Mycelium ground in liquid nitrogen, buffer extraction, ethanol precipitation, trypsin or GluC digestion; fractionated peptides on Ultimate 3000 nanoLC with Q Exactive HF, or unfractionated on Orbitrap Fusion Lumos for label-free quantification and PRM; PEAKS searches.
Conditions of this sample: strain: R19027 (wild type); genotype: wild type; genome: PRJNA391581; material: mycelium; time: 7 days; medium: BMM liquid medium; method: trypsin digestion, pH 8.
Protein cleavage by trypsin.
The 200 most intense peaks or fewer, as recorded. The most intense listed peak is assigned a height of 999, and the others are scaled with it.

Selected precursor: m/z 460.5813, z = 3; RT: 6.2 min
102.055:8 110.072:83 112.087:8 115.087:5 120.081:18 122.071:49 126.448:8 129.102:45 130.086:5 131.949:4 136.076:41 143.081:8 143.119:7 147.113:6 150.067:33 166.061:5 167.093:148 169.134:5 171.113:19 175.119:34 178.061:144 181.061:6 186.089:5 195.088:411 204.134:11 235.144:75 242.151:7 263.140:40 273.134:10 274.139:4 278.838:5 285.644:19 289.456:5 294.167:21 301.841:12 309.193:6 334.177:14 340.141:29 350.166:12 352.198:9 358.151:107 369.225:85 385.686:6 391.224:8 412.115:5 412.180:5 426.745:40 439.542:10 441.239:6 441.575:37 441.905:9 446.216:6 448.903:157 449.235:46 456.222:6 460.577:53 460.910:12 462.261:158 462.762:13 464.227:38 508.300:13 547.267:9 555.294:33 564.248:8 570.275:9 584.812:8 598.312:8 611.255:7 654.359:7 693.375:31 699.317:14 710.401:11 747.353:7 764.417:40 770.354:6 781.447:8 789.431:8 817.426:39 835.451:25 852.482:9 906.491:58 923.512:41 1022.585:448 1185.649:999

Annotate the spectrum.
110.072 immonium H, 112.087 immonium R-NH3, 115.087 int AA-CO, 136.076 immonium Y, 143.081 int AA, 143.119 int VA-CO, 167.093 a2+, 171.113 int VA, 175.119 y1+, 186.089 int AN, 195.088 b2+, 235.144 int YV-CO, 242.151 int VAA, 263.140 int YV, 334.177 int YVA, 340.141 b3-H2O+, 352.198 y3-NH3+, 358.151 b3+, 369.225 y3+, 391.224 y7++, 426.745 y8++, 441.575 y12+++, 441.905 y12+++ isotope, 462.261 y9++, 462.762 y9++ isotope, 508.300 y4-NH3+, 584.812 y11-NH3++, 693.375 y6-NH3+, 710.401 y6+, 764.417 y7-NH3+, 781.447 y7+, 835.451 y8-NH3+, 852.482 y8+, 906.491 y9-NH3+, 923.512 y9+, 1022.585 y10+, 1185.649 y11+

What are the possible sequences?
GHYVAAANARPPR (confident, 99%)